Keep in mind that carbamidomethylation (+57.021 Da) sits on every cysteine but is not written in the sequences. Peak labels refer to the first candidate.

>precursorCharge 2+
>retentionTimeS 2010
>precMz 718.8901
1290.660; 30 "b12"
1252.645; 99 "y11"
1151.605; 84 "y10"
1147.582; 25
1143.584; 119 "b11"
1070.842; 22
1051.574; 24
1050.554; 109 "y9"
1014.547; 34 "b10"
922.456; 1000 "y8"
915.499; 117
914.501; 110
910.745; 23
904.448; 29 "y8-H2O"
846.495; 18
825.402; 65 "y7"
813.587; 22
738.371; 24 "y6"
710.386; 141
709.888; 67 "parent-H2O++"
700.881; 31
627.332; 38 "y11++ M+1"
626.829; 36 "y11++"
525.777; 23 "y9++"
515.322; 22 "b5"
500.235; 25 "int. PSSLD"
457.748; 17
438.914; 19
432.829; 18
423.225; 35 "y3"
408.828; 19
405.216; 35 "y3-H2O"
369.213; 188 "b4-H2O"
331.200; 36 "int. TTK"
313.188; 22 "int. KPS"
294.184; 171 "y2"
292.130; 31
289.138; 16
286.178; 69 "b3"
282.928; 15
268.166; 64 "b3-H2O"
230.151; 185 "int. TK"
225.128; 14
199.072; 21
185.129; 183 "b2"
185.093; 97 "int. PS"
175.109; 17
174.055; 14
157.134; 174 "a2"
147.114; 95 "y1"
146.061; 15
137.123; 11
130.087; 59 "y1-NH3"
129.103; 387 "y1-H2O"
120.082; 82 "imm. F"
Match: ALTTKPSSLDQ[Deamidated]FK
Posterior probability: 0.99
Competing matches: none
Formula: C64H105N15O22
Monoisotopic mass: 1435.7559 Da
Precursor mass error: +6.8 ppm
Protein: Engulfment and cell motility protein 1 (ELMO1, Q92556)
Order taken from the database: A1-L2, S8-D10

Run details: Source species: Homo sapiens. Enzyme used for proteolysis: trypsin. Spectra were acquired by HCD fragmentation.